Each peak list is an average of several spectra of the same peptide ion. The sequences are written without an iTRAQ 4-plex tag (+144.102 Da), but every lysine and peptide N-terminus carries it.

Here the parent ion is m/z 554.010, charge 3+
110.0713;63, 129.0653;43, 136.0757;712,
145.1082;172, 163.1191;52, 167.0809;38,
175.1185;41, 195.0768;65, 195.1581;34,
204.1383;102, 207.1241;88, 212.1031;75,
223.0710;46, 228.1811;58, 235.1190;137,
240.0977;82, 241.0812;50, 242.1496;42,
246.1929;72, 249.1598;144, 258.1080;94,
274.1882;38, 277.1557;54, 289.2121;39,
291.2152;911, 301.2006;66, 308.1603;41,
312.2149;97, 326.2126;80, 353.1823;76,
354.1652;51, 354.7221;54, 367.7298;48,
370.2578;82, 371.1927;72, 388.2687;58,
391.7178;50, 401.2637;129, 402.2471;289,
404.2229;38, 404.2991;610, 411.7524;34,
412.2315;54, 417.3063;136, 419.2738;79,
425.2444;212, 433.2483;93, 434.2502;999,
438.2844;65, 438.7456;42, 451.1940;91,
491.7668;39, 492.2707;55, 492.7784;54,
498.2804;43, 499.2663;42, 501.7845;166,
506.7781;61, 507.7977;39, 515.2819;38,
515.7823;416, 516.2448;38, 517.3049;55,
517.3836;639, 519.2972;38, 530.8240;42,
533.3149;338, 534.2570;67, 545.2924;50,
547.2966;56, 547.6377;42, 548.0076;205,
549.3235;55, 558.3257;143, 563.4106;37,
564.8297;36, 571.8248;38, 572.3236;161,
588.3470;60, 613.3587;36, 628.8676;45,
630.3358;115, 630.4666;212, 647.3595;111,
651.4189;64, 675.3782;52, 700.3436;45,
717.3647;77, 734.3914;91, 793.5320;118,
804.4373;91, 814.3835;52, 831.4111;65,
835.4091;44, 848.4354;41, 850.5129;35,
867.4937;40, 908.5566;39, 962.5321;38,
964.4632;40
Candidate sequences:
1. KPHTDYIIIK (very high)
Modifications: only the fixed ones; Elemental formula: C70[13C]9H130N17[15N]3O18; Calculated monoisotopic mass: 1659.0085 Da; Intensity explained: 58%; Cleavages seen: 8 of 9
Assigned peaks: imm H (110.0713), imm Y (136.0757), tag ion (145.1082), int(PH-CO) (207.1241), int(PH) (235.1190), int(YI-CO) (249.1598), y1-NH3 (274.1882), int(YI) (277.1557), y1 (291.2152), b3++ (326.2126), b4-H2O++ (367.7298), y2 (404.2991), b1 (417.3063), b5-H2O++ (425.2444), b5++ (434.2502), int(PHTD) (451.1940), b6-H2O++ (506.7781), b6++ (515.7823), y3 (517.3836), precursor-H2O+++ (548.0076), y8-H2O++ (564.8297), b7++ (572.3236), y9-H2O++ (613.3587), b8++ (628.8676), y4 (630.4666), b3 (651.4189), y5 (793.5320), b5 (867.4937), y6 (908.5566)

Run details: Sample origin: Plasmodium falciparum. Method used for fragmentation: HCD.